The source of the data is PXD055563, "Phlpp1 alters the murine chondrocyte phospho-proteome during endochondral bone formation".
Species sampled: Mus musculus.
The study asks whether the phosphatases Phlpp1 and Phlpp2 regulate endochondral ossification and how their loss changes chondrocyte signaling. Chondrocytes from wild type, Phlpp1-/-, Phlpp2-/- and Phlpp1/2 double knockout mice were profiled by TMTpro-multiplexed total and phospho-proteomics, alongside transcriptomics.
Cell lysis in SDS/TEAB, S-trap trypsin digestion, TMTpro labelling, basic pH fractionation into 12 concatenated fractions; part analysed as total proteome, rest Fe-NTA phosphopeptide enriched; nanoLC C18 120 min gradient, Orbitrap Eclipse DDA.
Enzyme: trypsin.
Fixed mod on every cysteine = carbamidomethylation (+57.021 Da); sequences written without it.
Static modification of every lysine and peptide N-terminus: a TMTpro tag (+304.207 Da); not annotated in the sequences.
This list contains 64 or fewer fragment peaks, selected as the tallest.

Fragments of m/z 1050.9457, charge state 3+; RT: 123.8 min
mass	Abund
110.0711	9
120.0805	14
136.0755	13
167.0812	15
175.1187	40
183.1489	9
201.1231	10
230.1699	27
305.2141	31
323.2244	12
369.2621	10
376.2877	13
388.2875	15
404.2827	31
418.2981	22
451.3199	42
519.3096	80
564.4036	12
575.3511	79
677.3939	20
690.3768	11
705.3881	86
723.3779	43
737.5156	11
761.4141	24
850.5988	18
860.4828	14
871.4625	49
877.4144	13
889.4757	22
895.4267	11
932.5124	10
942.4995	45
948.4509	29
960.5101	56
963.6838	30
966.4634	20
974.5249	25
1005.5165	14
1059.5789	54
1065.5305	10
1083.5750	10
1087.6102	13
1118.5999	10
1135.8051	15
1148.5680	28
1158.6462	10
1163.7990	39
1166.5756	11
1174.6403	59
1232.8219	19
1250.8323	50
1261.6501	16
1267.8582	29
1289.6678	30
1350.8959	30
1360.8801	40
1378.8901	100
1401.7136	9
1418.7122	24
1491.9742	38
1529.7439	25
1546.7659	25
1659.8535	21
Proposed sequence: KIISLSQLLQEDSLNVADLSSLR (almost certain, 99%)
Molecular formula: C126[13C]14H242N32[15N]4O44; Cleavages seen: 18 of 22; Protein's organism: Mus musculus; Order not shown by the fragments: S4-L5, L19-L22
Peak assignments:
ion	m/z
y1	175.1187
int. IS	201.1231
intact tag	305.2141
b1++	369.2621
y5	575.3511
y6	690.3768
b1	737.5156
y7	761.4141
b2	850.5988
y8	860.4828
b3	963.6838
y9	974.5249
y10	1087.6102
a5	1135.8051
b5	1163.7990
y11	1174.6403
b6-H2O	1232.8219
b6	1250.8323
y12	1289.6678
a7	1350.8959
b7-H2O	1360.8801
b7	1378.8901
y13	1418.7122
b8	1491.9742
y14-NH3	1529.7439
y14	1546.7659
y15	1659.8535